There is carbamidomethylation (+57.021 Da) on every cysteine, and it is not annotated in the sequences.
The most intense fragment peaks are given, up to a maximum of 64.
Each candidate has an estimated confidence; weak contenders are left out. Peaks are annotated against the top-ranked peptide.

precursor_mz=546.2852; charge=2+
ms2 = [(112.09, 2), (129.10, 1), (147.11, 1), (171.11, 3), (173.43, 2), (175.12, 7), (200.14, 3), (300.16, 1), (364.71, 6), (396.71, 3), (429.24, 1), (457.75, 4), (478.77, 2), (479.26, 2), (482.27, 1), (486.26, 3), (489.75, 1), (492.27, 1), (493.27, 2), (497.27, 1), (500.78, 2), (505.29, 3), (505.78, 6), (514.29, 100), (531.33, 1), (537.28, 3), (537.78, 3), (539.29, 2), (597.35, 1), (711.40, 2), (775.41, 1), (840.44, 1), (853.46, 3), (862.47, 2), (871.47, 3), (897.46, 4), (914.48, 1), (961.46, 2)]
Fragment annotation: 175.12 = y1 +R, 531.33 = y4 +SLR, 396.71 = y6^2 +NM(ox), 489.75 = y8^2 +GE, 171.11 = b2 +IG, 300.16 = b3 +E, 364.71 = y6-CH4SO^2, 914.48 = y8-CH4SO, 961.46 = y8-NH3, 457.75 = y8-CH4SO^2, 853.46 = b8-CH4SO, 514.29 = prec-CH4SO^2, 537.28 = prec-H2O^2, 537.78 = prec-NH3^2, 112.09 = immonium R-NH3
Sequence: IGENM(ox)SLRR, 90%
Modifications: oxidation on M5; Formula: C43H78N16O15S; Precursor mass error: +0.5 ppm; Intensity explained: 74%; Bond coverage: 5 of 8; Taxon: Fusobacterium nucleatum; Measured neutral mass: 1090.556 Da

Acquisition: The analysed material came from Fusobacterium nucleatum subsp. nucleatum ATCC 23726. Recorded for this sample: strain: ATCC 23726. enzyme=trypsin. Instrument = Orbitrap Fusion; fragmentation = HCD.